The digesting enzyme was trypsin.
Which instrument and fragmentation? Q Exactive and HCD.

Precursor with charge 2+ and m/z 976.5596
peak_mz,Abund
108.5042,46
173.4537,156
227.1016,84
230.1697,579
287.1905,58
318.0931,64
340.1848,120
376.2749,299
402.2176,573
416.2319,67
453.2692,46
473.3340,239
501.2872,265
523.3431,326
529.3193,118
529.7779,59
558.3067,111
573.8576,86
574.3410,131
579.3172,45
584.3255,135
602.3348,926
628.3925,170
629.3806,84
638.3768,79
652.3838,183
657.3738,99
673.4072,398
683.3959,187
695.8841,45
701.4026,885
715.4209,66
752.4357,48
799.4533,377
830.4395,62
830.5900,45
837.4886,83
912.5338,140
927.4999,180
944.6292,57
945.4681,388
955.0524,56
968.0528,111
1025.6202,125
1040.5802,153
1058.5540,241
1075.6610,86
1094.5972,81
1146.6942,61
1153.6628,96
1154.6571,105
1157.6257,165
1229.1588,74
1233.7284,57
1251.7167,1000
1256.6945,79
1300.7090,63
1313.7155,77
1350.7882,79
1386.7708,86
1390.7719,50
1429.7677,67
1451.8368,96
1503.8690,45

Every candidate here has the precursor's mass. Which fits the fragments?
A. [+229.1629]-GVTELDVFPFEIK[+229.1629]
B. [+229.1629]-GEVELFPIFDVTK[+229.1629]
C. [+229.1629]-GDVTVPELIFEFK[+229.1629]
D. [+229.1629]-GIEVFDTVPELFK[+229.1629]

Choice C, [+229.1629]-GDVTVPELIFEFK[+229.1629]. Counting the matched b and y ions gives 2 for A, 3 for B, 19 for C and 6 for D.

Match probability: 99%
Peak identities: 1251.72 [y8], 602.33 [b4], 701.40 [b5], 230.17 [whole tag], 402.22 [b2], 673.41 [a5], 799.45 [y4], 523.34 [y2], 376.27 [y1], 501.29 [b3], 683.40 [b5-H2O], 652.38 [y3], 927.50 [b7], 1040.58 [b8], 912.53 [y5], 584.33 [b4-H2O], 574.34 [a4], 1025.62 [y6], 340.18 [int PEL], 968.05 [p-NH3++], 1154.66 [y7], 1451.84 [y10], 1153.66 [b9], 227.10 [int PE], 1350.79 [y9], 1429.77 [b11], 287.19 [b1], 453.27 [int PELI]